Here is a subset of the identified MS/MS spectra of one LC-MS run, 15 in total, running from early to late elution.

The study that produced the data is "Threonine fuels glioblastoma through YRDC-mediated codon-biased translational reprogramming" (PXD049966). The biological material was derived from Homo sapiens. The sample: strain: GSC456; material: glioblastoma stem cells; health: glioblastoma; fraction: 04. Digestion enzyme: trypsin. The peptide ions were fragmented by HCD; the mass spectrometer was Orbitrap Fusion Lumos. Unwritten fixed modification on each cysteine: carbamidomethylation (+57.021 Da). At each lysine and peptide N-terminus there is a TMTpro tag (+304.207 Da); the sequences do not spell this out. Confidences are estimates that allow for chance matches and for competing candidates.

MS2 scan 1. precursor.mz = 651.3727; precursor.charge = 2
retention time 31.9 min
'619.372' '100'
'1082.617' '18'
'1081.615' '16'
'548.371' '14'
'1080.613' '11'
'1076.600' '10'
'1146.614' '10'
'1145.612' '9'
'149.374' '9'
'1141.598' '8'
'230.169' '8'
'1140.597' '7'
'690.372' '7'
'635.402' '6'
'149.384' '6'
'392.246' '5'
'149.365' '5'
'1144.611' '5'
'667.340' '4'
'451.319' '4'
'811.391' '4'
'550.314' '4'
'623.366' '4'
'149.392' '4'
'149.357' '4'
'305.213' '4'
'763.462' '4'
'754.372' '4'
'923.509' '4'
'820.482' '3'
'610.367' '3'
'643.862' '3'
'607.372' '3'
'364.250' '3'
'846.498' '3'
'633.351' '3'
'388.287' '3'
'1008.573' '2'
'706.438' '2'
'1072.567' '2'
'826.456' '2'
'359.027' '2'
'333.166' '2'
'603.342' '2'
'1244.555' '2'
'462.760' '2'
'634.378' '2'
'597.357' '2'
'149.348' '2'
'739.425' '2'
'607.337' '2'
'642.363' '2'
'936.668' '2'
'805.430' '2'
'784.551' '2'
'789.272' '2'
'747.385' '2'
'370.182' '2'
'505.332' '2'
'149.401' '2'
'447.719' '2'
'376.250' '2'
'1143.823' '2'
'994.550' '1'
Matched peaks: 451.319 -> y_1; 548.371 -> y_2; 635.402 -> y_3; 706.438 -> y_4; 763.462 -> y_5; 392.246 -> b_1; 667.340 -> b_4; 754.372 -> b_5; 846.498 -> y_6-CH4SO; 603.342 -> b_4-CH4SO; 690.372 -> b_5-CH4SO; 364.250 -> a_1; 619.372 -> prec-CH4SO^2; 642.363 -> prec-H2O^2; 305.213 -> tag ion
Assignment: SM(ox)GASPK
Certainty: 90%

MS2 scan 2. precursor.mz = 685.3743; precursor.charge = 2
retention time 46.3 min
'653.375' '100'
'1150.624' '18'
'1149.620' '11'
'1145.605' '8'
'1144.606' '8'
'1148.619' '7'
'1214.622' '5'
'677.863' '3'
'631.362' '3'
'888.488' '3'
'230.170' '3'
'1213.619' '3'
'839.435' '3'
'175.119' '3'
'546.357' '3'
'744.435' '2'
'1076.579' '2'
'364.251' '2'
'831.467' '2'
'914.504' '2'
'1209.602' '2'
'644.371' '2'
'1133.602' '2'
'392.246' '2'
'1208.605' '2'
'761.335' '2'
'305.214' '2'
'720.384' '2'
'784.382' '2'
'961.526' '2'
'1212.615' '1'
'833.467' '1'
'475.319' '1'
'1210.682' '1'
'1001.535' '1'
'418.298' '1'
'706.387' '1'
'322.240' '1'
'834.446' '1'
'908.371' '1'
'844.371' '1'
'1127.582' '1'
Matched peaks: 175.119 -> y_1; 744.435 -> y_7; 831.467 -> y_8; 392.246 -> b_1; 784.382 -> b_5; 914.504 -> y_9-CH4SO; 720.384 -> b_5-CH4SO; 833.467 -> b_6-CH4SO; 961.526 -> b_7-CH4SO; 364.251 -> a_1; 653.375 -> prec-CH4SO^2; 305.214 -> tag ion
Assignment: SM(ox)SGTIQLGR
Certainty: 90%

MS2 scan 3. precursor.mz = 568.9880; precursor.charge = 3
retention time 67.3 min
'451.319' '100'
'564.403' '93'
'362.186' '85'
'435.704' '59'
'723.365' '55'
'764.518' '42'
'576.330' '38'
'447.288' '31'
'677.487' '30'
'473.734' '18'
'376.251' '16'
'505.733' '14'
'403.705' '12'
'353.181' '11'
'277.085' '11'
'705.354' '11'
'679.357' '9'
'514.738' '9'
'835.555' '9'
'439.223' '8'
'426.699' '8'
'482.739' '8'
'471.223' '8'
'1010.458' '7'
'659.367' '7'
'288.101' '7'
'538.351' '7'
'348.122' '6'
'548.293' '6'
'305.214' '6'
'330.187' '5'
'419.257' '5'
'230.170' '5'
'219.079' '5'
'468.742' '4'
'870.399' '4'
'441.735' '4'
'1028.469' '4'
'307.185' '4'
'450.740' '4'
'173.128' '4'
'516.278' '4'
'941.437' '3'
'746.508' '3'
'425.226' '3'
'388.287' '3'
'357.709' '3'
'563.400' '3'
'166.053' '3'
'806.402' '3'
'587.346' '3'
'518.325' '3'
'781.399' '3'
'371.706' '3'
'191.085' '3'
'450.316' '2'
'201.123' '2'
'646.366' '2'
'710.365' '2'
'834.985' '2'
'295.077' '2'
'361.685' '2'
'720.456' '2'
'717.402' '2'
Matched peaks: 451.319 -> y_1; 564.403 -> y_2; 677.487 -> y_3; 764.518 -> y_4; 835.555 -> y_5; 376.251 -> b_1; 447.288 -> b_2; 576.330 -> b_3; 723.365 -> b_4; 870.399 -> b_5; 941.437 -> b_6; 1028.469 -> b_7; 746.508 -> y_4-H2O; 659.367 -> b_4-CH4SO; 705.354 -> b_4-H2O; 806.402 -> b_5-CH4SO; 1010.458 -> b_7-H2O; 173.128 -> SL-CO internal; 191.085 -> M(ox)A-CO internal; 201.123 -> SL internal; 219.079 -> M(ox)A internal; 277.085 -> EM(ox) internal; 295.077 -> M(ox)M(ox) internal; 348.122 -> AEM(ox) internal; 305.214 -> tag ion
Assignment: AAEM(ox)M(ox)ASLLK
Certainty: 99%

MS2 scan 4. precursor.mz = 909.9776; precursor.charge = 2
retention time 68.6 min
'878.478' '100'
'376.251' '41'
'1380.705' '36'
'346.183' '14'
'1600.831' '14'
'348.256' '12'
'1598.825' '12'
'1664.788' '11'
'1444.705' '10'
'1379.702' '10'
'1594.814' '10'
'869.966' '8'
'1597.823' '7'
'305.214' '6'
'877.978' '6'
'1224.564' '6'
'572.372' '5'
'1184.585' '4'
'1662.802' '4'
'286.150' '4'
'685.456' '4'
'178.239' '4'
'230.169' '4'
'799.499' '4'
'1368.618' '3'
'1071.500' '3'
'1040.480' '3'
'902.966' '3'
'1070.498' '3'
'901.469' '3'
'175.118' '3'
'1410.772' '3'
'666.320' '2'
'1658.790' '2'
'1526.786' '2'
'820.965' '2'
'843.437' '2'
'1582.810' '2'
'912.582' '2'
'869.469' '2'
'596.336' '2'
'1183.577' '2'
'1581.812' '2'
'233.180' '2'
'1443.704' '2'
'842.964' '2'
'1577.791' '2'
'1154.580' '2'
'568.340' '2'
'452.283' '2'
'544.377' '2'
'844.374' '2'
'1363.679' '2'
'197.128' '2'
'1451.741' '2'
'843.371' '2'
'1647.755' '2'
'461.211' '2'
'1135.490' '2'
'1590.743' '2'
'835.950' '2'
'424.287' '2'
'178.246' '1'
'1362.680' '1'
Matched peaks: 175.118 -> y_1; 346.183 -> y_3; 461.211 -> y_4; 1443.704 -> y_13; 376.251 -> b_1; 572.372 -> b_3; 685.456 -> b_4; 799.499 -> b_5; 912.582 -> b_6; 843.371 -> y_8-CH4SO; 1070.498 -> y_10-CH4SO; 1183.577 -> y_11-CH4SO; 1379.702 -> y_13-CH4SO; 348.256 -> a_1; 544.377 -> a_3; 877.978 -> prec-CH4SO^2; 901.469 -> prec-NH3^2; 305.214 -> tag ion; 844.374 -> y_8-CH4SO iso1; 1071.500 -> y_10-CH4SO iso1
Assignment: APVLNLNQGM(ox)DNGR
Certainty: 99%

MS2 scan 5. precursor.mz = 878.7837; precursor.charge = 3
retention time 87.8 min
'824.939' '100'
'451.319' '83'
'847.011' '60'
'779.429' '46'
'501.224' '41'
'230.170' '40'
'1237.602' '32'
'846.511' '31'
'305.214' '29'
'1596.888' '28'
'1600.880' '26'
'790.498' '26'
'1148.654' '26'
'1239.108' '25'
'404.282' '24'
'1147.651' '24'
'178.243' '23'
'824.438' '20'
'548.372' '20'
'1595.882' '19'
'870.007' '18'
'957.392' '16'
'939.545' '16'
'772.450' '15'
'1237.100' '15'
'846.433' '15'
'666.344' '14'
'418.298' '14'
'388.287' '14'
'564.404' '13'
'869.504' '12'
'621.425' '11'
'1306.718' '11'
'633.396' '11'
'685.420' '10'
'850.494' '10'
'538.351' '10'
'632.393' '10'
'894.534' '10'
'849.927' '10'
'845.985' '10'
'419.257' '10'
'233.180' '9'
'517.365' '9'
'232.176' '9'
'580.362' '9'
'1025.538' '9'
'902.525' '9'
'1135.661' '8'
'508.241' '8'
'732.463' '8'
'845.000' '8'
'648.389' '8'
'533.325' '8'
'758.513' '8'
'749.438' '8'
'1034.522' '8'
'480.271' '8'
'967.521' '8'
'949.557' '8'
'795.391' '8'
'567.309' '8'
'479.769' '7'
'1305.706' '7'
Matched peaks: 451.319 -> y_1; 538.351 -> y_2; 685.420 -> y_3; 772.450 -> y_4; 1034.522 -> y_12^2; 567.309 -> b_2; 957.392 -> b_5; 795.391 -> b_8^2; 305.214 -> tag ion
Assignment: FDDCDKEACLSFSK
Certainty: 90%

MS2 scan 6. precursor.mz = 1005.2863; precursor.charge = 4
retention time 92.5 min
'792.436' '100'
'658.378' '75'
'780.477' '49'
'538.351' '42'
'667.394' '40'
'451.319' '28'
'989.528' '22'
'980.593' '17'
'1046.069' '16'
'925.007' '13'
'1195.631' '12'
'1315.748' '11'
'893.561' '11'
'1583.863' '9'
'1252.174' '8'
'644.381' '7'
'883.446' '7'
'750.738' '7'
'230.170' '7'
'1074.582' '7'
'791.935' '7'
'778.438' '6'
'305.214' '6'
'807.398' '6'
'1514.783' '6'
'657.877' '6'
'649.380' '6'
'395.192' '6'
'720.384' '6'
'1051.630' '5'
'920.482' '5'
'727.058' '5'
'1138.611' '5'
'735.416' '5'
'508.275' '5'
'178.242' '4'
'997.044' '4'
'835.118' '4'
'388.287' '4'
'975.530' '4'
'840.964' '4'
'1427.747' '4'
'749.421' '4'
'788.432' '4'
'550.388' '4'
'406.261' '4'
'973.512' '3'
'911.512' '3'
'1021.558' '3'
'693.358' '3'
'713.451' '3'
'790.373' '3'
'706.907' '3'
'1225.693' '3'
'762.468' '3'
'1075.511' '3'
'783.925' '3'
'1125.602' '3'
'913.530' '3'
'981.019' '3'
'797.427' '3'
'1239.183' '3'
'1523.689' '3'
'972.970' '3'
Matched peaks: 451.319 -> y_1; 550.388 -> y_2; 713.451 -> y_3; 913.530 -> y_5; 406.261 -> b_1; 749.421 -> b_8^2; 911.512 -> b_11^2; 1021.558 -> b_13^2; 727.058 -> b_14^3; 1125.602 -> b_15^2; 750.738 -> b_15^3; 788.432 -> b_16^3; 305.214 -> tag ion
Assignment: TLTSQDDKPLNYGHALLPGEGAAM(ox)AEYVK
Certainty: 90%

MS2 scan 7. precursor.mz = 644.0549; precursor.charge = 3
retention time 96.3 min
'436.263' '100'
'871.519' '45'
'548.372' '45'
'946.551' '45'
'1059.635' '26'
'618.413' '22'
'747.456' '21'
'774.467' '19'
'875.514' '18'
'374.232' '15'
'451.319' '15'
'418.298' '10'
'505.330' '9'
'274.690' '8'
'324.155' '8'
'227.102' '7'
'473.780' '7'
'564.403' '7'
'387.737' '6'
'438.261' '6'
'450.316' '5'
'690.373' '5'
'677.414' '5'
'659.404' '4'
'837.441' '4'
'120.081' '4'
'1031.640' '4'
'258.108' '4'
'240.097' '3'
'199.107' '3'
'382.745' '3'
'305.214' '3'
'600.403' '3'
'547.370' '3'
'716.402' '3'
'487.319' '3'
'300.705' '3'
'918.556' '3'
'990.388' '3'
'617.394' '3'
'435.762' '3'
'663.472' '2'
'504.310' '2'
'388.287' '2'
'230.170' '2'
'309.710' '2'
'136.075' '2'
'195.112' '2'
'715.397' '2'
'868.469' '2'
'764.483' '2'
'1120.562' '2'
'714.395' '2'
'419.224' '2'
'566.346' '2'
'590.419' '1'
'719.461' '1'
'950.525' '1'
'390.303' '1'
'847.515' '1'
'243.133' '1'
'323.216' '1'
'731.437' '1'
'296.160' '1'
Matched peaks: 451.319 -> y_1; 548.372 -> y_2; 274.690 -> y_2^2; 677.414 -> y_3; 774.467 -> y_4; 387.737 -> y_4^2; 871.519 -> y_5; 436.263 -> y_5^2; 418.298 -> b_1; 505.330 -> b_2; 618.413 -> b_3; 747.456 -> b_4; 875.514 -> b_5; 946.551 -> b_6; 1059.635 -> b_7; 659.404 -> y_3-H2O; 487.319 -> b_2-H2O; 600.403 -> b_3-H2O; 390.303 -> a_1; 590.419 -> a_3; 719.461 -> a_4; 847.515 -> a_5; 918.556 -> a_6; 1031.640 -> a_7; 195.112 -> PP internal; 199.107 -> PE-CO internal; 227.102 -> PE internal; 240.097 -> EQ-H2O internal; 243.133 -> LE internal; 258.108 -> EQ internal; 324.155 -> PPE internal; 305.214 -> tag ion
Assignment: LSLEQALPPEPK
Certainty: 99%

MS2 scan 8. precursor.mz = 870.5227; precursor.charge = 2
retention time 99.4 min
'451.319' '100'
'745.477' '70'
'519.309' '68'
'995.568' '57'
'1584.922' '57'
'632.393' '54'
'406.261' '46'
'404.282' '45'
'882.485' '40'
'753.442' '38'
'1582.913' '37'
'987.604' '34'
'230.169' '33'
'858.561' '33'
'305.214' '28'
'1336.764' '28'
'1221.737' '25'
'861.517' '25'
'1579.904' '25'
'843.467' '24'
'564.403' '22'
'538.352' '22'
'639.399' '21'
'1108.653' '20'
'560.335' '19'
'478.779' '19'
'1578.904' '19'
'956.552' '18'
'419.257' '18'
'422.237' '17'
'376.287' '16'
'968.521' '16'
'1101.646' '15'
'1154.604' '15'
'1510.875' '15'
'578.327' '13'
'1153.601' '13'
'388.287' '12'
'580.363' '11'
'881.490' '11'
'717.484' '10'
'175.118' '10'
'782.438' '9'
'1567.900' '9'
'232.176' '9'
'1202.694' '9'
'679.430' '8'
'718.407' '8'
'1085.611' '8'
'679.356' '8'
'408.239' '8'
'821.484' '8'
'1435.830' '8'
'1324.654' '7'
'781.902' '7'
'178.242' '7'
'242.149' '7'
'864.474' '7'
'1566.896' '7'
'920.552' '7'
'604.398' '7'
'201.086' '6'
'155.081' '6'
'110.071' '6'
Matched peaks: 451.319 -> y_1; 538.352 -> y_2; 639.399 -> y_3; 753.442 -> y_4; 882.485 -> y_5; 995.568 -> y_6; 1108.653 -> y_7; 1221.737 -> y_8; 1336.764 -> y_9; 404.282 -> b_1; 519.309 -> b_2; 632.393 -> b_3; 745.477 -> b_4; 858.561 -> b_5; 987.604 -> b_6; 1101.646 -> b_7; 1202.694 -> b_8; 864.474 -> y_5-H2O; 376.287 -> a_1; 604.398 -> a_3; 717.484 -> a_4; 861.517 -> prec-H2O^2; 305.214 -> tag ion
Assignment: VDLILENTSK
Certainty: 99%
Likely interfering peptide: TPGPWLQAEAVGQSSDDIK, 3+, precursor 869.80. Ions: 560.335 -> b_3; 564.403 -> y_2; 679.430 -> y_3; 843.467 -> b_5; 881.490 -> y_5; 956.552 -> b_6; 968.521 -> y_6; 1153.601 -> y_8

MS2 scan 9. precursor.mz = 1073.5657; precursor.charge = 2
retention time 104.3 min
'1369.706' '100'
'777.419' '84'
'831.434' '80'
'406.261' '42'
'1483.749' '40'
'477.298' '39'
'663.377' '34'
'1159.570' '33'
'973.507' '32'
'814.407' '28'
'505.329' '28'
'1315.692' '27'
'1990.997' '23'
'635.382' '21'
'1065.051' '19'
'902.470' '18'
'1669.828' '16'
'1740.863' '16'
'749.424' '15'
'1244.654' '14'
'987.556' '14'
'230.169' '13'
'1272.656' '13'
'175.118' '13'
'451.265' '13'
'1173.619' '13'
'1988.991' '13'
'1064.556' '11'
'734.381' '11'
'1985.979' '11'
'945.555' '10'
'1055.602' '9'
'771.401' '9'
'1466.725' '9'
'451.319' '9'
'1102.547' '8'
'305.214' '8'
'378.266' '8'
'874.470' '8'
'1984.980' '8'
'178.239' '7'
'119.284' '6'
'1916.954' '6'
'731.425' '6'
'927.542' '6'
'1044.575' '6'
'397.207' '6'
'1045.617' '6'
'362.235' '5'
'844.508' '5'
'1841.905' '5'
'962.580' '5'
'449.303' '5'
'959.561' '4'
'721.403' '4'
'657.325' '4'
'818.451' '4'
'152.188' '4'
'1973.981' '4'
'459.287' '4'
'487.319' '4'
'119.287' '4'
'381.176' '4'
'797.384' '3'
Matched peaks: 175.118 -> y_1; 451.265 -> y_3; 734.381 -> y_6; 831.434 -> y_7; 902.470 -> y_8; 973.507 -> y_9; 1102.547 -> y_10; 1159.570 -> y_11; 1272.656 -> y_12; 1369.706 -> y_13; 1483.749 -> y_14; 1669.828 -> y_15; 1740.863 -> y_16; 406.261 -> b_1; 477.298 -> b_2; 663.377 -> b_3; 777.419 -> b_4; 874.470 -> b_5; 987.556 -> b_6; 1044.575 -> b_7; 1173.619 -> b_8; 1244.654 -> b_9; 1315.692 -> b_10; 814.407 -> y_7-NH3; 1466.725 -> y_14-NH3; 459.287 -> b_2-H2O; 378.266 -> a_1; 449.303 -> a_2; 635.382 -> a_3; 749.424 -> a_4; 959.561 -> a_6; 1064.556 -> prec-H2O^2; 1065.051 -> prec-NH3^2; 381.176 -> PPGE internal; 397.207 -> PLGE internal; 657.325 -> PPGELY internal; 305.214 -> tag ion
Assignment: TAWNPLGEAAPPGELYR
Certainty: 99%

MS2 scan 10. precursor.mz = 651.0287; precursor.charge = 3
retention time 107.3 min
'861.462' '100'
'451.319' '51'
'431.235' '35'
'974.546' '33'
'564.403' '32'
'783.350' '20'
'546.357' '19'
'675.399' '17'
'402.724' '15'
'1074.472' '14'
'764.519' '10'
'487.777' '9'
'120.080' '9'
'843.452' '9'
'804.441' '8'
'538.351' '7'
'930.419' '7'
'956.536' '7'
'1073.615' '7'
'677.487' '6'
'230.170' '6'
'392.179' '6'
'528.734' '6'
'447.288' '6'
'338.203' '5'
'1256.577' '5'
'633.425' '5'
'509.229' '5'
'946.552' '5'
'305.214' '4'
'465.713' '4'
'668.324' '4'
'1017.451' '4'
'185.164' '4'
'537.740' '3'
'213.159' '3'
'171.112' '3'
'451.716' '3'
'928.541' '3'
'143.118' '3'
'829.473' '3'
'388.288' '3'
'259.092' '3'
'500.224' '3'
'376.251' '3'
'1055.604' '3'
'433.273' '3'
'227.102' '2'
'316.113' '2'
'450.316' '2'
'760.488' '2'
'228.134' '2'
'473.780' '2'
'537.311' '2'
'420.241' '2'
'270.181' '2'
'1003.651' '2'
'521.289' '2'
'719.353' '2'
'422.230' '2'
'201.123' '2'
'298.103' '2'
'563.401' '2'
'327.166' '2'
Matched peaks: 451.319 -> y_1; 564.403 -> y_2; 677.487 -> y_3; 764.519 -> y_4; 420.241 -> b_1; 521.289 -> b_2; 668.324 -> b_3; 783.350 -> b_4; 930.419 -> b_5; 1017.451 -> b_6; 1074.472 -> b_7; 1003.651 -> y_7-H2O; 719.353 -> b_4-CH4SO; 1256.577 -> b_9-H2O; 120.080 -> immonium F; 305.214 -> tag ion
Assignment: DTM(ox)DFSGLSLIK
Certainty: 99%

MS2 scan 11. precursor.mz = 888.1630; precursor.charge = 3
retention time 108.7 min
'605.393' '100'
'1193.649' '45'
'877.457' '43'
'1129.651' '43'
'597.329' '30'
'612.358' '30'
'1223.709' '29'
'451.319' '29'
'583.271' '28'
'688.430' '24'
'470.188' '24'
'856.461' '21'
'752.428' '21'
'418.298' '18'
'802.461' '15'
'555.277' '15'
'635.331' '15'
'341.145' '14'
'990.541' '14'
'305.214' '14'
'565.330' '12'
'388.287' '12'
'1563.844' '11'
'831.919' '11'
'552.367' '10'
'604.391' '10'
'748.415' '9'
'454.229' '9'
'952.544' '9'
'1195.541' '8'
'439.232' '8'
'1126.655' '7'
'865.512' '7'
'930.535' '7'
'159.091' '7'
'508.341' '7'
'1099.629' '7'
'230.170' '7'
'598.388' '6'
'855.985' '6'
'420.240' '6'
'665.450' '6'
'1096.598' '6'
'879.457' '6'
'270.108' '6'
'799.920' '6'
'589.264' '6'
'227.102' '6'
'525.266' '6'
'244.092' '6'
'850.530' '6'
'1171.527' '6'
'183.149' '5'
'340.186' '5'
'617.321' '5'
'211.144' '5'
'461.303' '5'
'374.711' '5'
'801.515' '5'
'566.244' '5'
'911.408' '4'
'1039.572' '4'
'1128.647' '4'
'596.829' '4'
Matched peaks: 930.535 -> y_9; 1126.655 -> y_11; 1223.709 -> y_12; 612.358 -> y_12^2; 1563.844 -> y_16; 418.298 -> b_1; 802.461 -> b_5; 1099.629 -> b_8; 305.214 -> tag ion
Assignment: LPGTEPSLPDGAPPVTVQAATLAR
Certainty: 90%

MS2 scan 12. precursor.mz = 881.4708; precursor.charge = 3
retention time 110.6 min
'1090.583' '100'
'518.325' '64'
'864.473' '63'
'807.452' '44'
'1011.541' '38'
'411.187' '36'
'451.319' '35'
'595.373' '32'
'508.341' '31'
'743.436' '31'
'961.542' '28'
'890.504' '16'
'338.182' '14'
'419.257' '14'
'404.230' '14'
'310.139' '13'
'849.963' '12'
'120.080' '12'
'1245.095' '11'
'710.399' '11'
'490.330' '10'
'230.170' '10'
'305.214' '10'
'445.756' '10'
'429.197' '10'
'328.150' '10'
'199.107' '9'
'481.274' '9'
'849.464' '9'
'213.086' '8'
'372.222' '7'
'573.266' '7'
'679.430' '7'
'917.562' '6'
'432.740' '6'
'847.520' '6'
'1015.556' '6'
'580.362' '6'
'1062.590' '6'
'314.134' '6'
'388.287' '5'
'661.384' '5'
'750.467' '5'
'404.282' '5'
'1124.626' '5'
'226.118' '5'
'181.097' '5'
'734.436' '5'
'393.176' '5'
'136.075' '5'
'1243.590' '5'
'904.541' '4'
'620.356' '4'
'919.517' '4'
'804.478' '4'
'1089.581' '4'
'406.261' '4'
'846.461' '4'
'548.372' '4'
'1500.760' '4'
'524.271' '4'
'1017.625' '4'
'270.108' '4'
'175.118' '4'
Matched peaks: 451.319 -> y_1; 508.341 -> y_2; 595.373 -> y_3; 710.399 -> y_4; 807.452 -> y_5; 404.230 -> y_5^2; 864.473 -> y_6; 432.740 -> y_6^2; 1011.541 -> y_7; 1124.626 -> y_8; 419.257 -> b_1; 518.325 -> b_2; 743.436 -> b_4; 890.504 -> b_5; 961.542 -> b_6; 1090.583 -> b_7; 846.461 -> y_6-H2O; 1500.760 -> b_11-H2O; 490.330 -> a_2; 1062.590 -> a_7; 181.097 -> PT-H2O internal; 199.107 -> PT internal; 213.086 -> PD internal; 226.118 -> PQ internal; 270.108 -> GPD internal; 310.139 -> EPT-H2O internal; 328.150 -> EPT internal; 429.197 -> PTET internal; 573.266 -> PQFAE internal; 120.080 -> immonium F; 305.214 -> tag ion
Assignment: NVPQFAEPTETLFGPDSGK
Certainty: 99%

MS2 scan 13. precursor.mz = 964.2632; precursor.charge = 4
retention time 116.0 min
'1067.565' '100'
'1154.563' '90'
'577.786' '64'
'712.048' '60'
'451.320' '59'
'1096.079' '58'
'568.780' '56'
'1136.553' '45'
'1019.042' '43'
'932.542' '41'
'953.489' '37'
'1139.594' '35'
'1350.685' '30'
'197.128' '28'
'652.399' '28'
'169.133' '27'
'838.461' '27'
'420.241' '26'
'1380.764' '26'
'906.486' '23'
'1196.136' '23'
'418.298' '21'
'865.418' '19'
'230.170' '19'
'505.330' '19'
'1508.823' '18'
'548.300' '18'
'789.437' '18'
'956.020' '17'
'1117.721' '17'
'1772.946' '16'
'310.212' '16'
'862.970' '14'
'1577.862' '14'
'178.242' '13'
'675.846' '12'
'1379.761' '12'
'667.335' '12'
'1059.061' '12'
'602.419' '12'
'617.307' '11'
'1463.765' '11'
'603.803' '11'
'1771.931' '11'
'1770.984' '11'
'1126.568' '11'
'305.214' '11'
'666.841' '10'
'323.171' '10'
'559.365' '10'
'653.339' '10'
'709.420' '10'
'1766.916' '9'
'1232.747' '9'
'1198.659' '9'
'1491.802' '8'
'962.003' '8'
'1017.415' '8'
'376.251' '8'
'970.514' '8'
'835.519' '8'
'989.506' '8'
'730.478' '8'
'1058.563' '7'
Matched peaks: 451.320 -> y_1; 1117.721 -> y_4; 559.365 -> y_4^2; 1232.747 -> y_5; 1577.862 -> y_8; 789.437 -> y_8^2; 862.970 -> y_9^2; 906.486 -> y_10^2; 970.514 -> y_11^2; 1019.042 -> y_12^2; 1067.565 -> y_13^2; 712.048 -> y_13^3; 1096.079 -> y_14^2; 1139.594 -> y_15^2; 1196.136 -> y_16^2; 418.298 -> b_1; 505.330 -> b_2; 652.399 -> b_3; 709.420 -> b_4; 838.461 -> b_5; 953.489 -> b_6; 1154.563 -> b_8; 1350.685 -> b_10; 1463.765 -> b_11; 962.003 -> y_11-NH3^2; 1058.563 -> y_13-H2O^2; 1059.061 -> y_13-NH3^2; 1136.553 -> b_8-H2O; 1126.568 -> a_8; 169.133 -> PV-CO internal; 197.128 -> PV internal; 310.212 -> PVI internal; 323.171 -> PPQ internal; 305.214 -> tag ion
Assignment: LSFGEDNSPVILSGPPQSFSEEDSFKK
Certainty: 99%

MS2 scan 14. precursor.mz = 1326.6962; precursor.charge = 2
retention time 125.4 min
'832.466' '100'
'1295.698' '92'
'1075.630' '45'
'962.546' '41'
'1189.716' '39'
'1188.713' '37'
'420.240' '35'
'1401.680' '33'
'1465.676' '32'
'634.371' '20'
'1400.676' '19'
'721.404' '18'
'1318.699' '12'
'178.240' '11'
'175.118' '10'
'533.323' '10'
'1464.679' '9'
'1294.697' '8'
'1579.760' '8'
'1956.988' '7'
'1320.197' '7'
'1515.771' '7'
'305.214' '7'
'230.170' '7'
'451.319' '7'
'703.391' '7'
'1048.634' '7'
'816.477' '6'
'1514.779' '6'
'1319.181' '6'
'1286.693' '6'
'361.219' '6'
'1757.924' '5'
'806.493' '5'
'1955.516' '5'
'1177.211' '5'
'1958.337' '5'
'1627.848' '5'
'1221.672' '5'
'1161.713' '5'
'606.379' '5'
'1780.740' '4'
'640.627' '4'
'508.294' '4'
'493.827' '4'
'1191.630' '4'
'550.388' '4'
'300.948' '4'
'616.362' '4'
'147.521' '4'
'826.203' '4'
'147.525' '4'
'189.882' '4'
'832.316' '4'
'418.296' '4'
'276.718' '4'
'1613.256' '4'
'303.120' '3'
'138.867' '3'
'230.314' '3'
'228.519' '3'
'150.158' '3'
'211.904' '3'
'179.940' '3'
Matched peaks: 175.118 -> y_1; 361.219 -> y_3; 832.466 -> y_7; 1464.679 -> y_13; 420.240 -> b_1; 533.323 -> b_2; 634.371 -> b_3; 721.404 -> b_4; 962.546 -> b_6; 1075.630 -> b_7; 1188.713 -> b_8; 1400.676 -> y_13-CH4SO; 616.362 -> b_3-H2O; 703.391 -> b_4-H2O; 816.477 -> b_5-H2O; 606.379 -> a_3; 1294.697 -> prec-CH4SO^2; 305.214 -> tag ion; 1189.716 -> b_8 iso1
Assignment: DLTSIQLLPSGEM(ox)DPNFISVR
Certainty: 99%

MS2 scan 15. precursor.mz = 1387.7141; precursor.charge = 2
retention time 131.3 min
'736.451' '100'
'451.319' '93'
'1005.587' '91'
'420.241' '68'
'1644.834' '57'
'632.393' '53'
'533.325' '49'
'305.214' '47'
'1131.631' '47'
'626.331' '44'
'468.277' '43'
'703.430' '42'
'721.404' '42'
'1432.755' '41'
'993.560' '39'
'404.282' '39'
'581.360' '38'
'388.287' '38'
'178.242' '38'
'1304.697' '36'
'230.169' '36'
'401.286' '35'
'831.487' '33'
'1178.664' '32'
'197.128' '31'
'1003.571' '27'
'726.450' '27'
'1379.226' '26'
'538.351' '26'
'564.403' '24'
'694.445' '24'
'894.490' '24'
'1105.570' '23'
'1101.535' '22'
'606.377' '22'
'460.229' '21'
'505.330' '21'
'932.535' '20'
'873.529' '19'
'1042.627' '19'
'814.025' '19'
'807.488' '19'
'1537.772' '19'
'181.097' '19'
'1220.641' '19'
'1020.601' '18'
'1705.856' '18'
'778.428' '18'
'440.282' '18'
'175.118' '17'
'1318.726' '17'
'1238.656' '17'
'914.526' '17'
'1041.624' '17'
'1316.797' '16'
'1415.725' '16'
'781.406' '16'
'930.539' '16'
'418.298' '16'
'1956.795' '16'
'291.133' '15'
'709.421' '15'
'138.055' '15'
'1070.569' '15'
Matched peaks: 175.118 -> y_1; 468.277 -> b_1; 581.360 -> b_2; 694.445 -> b_3; 1070.569 -> b_7; 1238.656 -> b_9; 1220.641 -> b_9-H2O; 440.282 -> a_1; 305.214 -> tag ion
Assignment: YILSDSSPAPEFPLAYLTSENR
Certainty: 90%